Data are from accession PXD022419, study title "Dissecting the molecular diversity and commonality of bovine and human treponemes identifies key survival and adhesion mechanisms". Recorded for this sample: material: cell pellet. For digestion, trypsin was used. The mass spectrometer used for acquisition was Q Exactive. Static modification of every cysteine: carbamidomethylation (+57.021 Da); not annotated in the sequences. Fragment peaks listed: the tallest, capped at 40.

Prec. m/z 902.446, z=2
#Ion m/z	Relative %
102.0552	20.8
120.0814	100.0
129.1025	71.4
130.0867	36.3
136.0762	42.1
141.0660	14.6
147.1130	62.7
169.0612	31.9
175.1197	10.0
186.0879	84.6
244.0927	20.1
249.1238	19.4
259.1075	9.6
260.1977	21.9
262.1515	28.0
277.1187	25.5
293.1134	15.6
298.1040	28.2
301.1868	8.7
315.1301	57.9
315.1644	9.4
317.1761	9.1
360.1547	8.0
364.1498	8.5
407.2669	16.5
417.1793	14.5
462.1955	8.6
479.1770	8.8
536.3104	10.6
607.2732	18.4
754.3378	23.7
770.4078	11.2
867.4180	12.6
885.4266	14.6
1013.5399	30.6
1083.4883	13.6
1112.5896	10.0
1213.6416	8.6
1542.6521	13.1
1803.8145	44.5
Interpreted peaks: 102.06 imm E, 120.08 imm F, 129.10 y1-H2O, 130.09 y1-NH3, 136.08 imm Y, 147.11 y1, 169.06 b2-NH3, 186.09 b2, 244.09 int(NE), 249.12 int(EF-CO), 259.11 int(EF-H2O), 260.20 y2, 277.12 int(EF), 293.11 int(YE), 298.10 b3-NH3, 315.13 b3, 315.16 int(KDA), 364.15 int(AYE), 407.27 y3, 462.20 b4, 479.18 int(DAYE), 536.31 y4, 770.41 y6, 867.42 y7-H2O, 885.43 y7, 1013.54 y8, 1112.59 y9, 1213.64 y10
Proposed sequence: ANEFETVKDAYEFIK
Estimated probability: 99%
Competing matches: none
Elemental formula: C83H122N18O27; Bond coverage: 12 of 14; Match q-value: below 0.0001; Observed mass: 1802.877 Da; Residues the ladder does not order: A1-N2, A10-Y11